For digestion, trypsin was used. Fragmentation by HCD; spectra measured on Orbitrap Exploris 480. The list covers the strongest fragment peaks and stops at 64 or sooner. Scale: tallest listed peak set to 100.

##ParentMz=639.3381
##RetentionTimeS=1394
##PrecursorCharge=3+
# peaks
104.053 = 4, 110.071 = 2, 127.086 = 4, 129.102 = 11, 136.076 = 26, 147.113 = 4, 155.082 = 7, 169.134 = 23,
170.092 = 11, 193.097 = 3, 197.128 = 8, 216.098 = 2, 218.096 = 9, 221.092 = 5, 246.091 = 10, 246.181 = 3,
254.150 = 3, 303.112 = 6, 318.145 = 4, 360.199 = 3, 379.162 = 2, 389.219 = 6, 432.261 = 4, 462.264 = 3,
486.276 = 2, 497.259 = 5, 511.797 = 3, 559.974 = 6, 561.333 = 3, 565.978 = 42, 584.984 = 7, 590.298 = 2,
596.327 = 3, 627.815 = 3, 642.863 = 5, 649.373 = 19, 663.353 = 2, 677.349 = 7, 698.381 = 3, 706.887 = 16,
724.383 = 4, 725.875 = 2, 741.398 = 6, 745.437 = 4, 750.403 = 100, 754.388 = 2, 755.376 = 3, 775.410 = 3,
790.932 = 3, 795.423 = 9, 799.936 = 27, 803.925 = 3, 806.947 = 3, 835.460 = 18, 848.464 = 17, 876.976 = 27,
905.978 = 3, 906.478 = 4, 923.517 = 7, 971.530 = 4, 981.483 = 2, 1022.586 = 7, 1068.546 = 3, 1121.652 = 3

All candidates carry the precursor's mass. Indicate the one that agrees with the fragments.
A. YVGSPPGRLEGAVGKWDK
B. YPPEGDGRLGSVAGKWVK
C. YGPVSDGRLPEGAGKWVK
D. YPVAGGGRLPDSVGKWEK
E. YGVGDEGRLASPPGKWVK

C
Series b and y, matched ions: 3 for A, 4 for B, 13 for C, 2 for D and 6 for E.

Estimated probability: 99%
Annotated peaks: y1 (147.11); y2 (246.18); y3 (432.26); y7 (745.44); y9 (971.53); y12++ (649.37); y13++ (706.89); y14++ (750.40); y15++ (799.94); y16++ (848.46); y16+++ (565.98); y17++ (876.98); y17+++ (584.98); b2 (221.09); b3 (318.15); y1-H2O (129.10); y14-H2O++ (741.40); y15-H2O++ (790.93); a2 (193.10); internal GP-CO (127.09); internal GP (155.08); internal PV-CO (169.13); internal PV (197.13); internal GPV (254.15); immonium Y (136.08)
Further peaks fit a co-eluting peptide: NMGLSQYVVKAQVHAGGR (3+), giving b2 (246.09); b3 (303.11); y4 (360.20); y5 (497.26); y6 (596.33); y7 (724.38); y8 (795.42); y9 (923.52); y10 (1022.59); y11 (1121.65)